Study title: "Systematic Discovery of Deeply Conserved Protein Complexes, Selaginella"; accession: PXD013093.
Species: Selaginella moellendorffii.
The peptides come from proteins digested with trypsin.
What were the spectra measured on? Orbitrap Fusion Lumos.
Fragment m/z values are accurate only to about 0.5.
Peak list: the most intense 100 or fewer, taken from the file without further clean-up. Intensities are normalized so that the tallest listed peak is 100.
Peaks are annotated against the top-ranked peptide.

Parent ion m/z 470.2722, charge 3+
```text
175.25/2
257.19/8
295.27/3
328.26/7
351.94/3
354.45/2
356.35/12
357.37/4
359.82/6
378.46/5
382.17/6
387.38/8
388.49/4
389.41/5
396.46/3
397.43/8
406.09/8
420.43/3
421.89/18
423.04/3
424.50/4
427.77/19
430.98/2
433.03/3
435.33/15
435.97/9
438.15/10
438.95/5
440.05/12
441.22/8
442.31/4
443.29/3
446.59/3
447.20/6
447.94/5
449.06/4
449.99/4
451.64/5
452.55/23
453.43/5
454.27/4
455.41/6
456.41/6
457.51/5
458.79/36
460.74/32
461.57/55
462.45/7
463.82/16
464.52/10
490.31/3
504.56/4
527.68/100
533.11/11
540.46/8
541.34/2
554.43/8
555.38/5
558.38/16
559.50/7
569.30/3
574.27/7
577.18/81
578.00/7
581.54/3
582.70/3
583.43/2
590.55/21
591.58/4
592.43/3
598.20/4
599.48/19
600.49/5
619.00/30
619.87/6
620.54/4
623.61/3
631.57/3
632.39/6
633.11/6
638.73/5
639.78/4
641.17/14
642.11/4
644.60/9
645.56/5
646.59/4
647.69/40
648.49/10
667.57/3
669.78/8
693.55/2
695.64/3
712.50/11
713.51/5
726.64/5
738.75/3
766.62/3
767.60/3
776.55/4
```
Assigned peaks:
356.35: b4
357.37: b4 iso1
427.77: y11^3+
435.33: y7^2+
464.52: precursor-H2O^3+
527.68: y9^2+
540.46: b6
541.34: b6 iso1
577.18: y10^2+
599.48: y5
600.49: y5 iso1
641.17: y11^2+
669.78: y12^2+
Best match: AGQVLANRPDIVR - 0.99
Elemental formula: C60H105N21O18
Calculated monoisotopic mass: 1407.7946 Da
Mass error: +0.1 ppm
Intensity explained: 31%
Bonds covered: 6 of 12
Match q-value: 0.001
Precursor neutral mass: 1407.795 Da
Residues the ladder does not order: L5-A6, N7-R8, P9-R13